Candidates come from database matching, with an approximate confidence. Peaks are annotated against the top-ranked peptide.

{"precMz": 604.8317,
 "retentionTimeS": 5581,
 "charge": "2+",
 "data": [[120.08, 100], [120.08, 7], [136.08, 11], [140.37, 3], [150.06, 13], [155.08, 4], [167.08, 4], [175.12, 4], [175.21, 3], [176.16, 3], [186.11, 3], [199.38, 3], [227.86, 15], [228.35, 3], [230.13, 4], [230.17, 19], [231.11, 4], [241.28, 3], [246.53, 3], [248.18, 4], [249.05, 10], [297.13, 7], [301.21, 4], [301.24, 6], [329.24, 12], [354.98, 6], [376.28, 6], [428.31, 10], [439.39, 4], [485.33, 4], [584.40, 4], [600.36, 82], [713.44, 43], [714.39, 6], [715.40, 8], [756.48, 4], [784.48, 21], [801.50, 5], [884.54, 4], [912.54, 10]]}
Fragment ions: 120.08 immonium F | 150.06 y1 | 230.17 tag ion | 297.13 y2 | 301.24 a1 | 329.24 b1 | 428.31 b2 | 485.33 b3 | 600.36 b4 | 713.44 b5 | 756.48 a6 | 784.48 b6 | 884.54 a7 | 912.54 b7
Top hit: [TMT6plex]-VVGDLAQFM (99%)
Chemical formula: C52[13C]4H90N11[15N]O15S; Calculated mass: 1207.6474 Da; Precursor error: +1.2 ppm; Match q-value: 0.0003; Precursor neutral mass: 1207.649 Da; Specificity: one end was not made by the enzyme; Order taken from the database: none

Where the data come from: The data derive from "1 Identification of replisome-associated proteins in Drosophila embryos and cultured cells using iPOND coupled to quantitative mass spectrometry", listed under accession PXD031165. Species sampled: Drosophila melanogaster. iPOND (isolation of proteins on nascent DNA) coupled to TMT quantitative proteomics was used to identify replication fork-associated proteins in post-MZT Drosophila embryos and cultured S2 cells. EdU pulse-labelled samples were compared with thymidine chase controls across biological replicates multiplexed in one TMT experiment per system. Sample details: extract: iPOND streptavidin pull-down of EdU-labelled nascent chromatin; multiplexed conditions: EdU pulse and thymidine chase replicates. The proteins underwent trypsin digestion. Fragmentation: HCD.